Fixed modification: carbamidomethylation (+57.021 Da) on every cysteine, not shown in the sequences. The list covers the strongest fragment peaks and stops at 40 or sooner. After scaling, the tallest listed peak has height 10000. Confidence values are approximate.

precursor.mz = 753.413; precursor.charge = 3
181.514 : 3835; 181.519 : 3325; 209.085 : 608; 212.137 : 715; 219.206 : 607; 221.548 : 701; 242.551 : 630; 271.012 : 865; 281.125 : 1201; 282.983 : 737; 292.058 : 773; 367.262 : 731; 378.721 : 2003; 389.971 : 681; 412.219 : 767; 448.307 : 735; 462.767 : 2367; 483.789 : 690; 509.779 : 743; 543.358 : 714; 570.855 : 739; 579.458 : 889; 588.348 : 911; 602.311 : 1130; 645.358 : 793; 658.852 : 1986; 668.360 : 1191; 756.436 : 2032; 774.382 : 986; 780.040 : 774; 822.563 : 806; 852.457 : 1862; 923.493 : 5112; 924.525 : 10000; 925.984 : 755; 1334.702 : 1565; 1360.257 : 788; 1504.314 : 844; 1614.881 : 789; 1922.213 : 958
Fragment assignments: 378.721 y8^2+, 412.219 internal-PGGSL, 462.767 y10^2+, 588.348 y6, 602.311 b14-H2O^2+, 658.852 b15-H2O^2+, 756.436 y8, 852.457 b9, 923.493 b10, 924.525 y10, 1334.702 b15
Possible sequences:
1) SLATSHAALAPGGSLPAPAAASLAR - 0.60

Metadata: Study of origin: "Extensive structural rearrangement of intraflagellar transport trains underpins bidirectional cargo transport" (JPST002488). Species: Chlamydomonas reinhardtii. Experimental condition: strain: CC-4422 (dhc1b-3, mt+); genotype: dhc1b-3 temperature-sensitive dynein-2 heavy chain mutant; material: cilia; treatment: 34 °C for 10 hours, in situ DSSO cross-linking; medium: Tris-acetate-phosphate (TAP); extract: DSSO cross-linked peptides, size exclusion chromatography fraction; fraction: SEC C4. Enzyme: trypsin. Spectrometer: Orbitrap Eclipse.